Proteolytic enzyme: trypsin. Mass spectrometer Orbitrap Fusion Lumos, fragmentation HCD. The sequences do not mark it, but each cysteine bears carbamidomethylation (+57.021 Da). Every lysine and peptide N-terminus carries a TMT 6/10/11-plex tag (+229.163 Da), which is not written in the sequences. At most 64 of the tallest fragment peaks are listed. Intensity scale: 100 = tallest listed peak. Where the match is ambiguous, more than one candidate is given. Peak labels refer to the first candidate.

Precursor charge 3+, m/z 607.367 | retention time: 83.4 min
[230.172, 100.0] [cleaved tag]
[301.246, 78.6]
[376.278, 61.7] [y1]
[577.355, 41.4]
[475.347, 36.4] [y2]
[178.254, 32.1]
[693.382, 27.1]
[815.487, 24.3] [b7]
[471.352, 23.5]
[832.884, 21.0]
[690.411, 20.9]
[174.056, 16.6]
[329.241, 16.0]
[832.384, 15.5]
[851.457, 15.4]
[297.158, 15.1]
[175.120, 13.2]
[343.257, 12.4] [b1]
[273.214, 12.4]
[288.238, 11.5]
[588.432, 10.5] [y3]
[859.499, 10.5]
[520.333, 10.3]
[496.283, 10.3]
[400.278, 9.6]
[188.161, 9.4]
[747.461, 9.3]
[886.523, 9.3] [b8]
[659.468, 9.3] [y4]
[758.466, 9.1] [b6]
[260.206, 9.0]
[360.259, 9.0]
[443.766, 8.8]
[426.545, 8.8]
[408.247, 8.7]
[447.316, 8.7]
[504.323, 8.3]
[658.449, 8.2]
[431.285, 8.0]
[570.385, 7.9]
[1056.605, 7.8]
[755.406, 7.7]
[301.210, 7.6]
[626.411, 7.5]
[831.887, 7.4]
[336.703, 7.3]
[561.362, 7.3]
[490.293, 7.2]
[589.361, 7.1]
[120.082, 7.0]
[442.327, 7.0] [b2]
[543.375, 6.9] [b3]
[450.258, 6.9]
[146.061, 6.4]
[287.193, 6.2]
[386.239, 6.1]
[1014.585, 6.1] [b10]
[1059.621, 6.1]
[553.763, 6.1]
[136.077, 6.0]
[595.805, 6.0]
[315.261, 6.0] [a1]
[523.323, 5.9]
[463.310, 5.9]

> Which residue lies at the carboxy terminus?
K, that is, lysine.

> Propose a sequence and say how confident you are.
IVTSGAGAAGM[Oxidation]AIVK
How sure: 99%
Runners-up: n/a

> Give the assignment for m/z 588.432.
The ion y3 accounts for m/z 588.432: the last 3 residues (IVK), charge 1+.

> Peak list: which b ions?
b1, b2, b3, b6, b7, b8 and b10.

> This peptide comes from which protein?
Malate dehydrogenase (Oxaloacetate-decarboxylating) (NADP(+)) (Dhaf_0902, B8FY78), residues 187 to 201.